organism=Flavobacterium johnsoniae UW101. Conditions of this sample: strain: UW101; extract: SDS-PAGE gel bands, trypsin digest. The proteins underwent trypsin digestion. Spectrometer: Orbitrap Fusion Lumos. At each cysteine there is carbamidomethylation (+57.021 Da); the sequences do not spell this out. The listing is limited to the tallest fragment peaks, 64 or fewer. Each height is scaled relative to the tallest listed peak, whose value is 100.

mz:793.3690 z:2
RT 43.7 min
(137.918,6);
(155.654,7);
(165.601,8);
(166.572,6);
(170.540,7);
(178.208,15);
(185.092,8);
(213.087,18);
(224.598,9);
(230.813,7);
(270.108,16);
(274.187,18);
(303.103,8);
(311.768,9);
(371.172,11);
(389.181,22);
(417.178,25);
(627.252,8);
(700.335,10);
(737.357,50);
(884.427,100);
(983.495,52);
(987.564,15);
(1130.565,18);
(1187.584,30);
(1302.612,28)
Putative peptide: DAPDGFVFGNYEVR
Match confidence: confident, 99%
Modifications: none
Molecular formula: C72H100N18O23
Precursor mass error: +1.6 ppm
From protein: YD repeat protein (Fjoh_2667, A5FDH9)
Location: 731-744
Organism: Flavobacterium johnsoniae
Order not fixed by the main ion series: D1-A2, G9-E12, V13-R14
Peak assignments:
185.092 → PD-CO internal
213.087 → PD internal
270.108 → PDG internal
274.187 → y2
417.178 → PDGF internal
700.335 → y12²⁺
737.357 → y6
884.427 → y7
983.495 → y8
1130.565 → y9
1187.584 → y10
1302.612 → y11